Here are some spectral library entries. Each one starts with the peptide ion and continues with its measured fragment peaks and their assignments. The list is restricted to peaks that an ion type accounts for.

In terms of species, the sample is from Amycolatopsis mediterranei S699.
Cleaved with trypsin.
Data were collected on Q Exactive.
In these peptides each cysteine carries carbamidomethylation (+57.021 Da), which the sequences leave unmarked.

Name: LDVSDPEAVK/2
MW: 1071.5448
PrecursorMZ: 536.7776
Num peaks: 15
84.081 76 immonium K-NH3
86.097 999 immonium L/I
129.102 106 y1-H2O
147.113 94 y1
187.108 92 int(VS)
201.123 488 a2
229.118 492 b2
298.139 121 int(PEA)
317.218 110 y3
397.206 149 b4-H2O
543.314 740 y5
658.339 116 y6
745.372 384 y7
844.440 272 y8
959.467 189 y9
P(correct): 99%

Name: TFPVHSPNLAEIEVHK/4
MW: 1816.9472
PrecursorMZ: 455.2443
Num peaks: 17
169.133 80 int(PV-CO)
197.128 70 int(PV)
221.128 999 a2
225.097 56 int(HS)
237.134 49 int(VH)
249.124 117 b2
266.162 74 y2-H2O
284.171 170 y2
383.241 52 y3
421.218 59 int(PVHS)
494.273 66 y4-H2O
512.283 131 y4
625.364 138 y5
632.315 203 int(PVHSPN)
669.335 72 b6
754.409 231 y6
825.448 142 y7
P(correct): 99%

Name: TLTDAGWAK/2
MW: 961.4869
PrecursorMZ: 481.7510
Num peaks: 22
74.061 92 a1
84.081 40 immonium K-NH3
86.097 222 immonium L/I
129.102 68 y1-H2O
130.086 22 y1-NH3
147.113 60 y1
159.091 45 immonium W
187.144 999 a2
215.139 179 b2
217.081 19 int(TD)
218.150 84 y2
315.144 31 int(AGW)
345.140 33 int(TDAG)
404.229 32 y3
422.221 27 y8-H2O²⁺
461.250 59 y4
472.744 29 precursor-H2O²⁺
532.287 181 y5
647.313 94 y6
730.353 17 y7-H2O
748.361 385 y7
861.445 19 y8
P(correct): 99%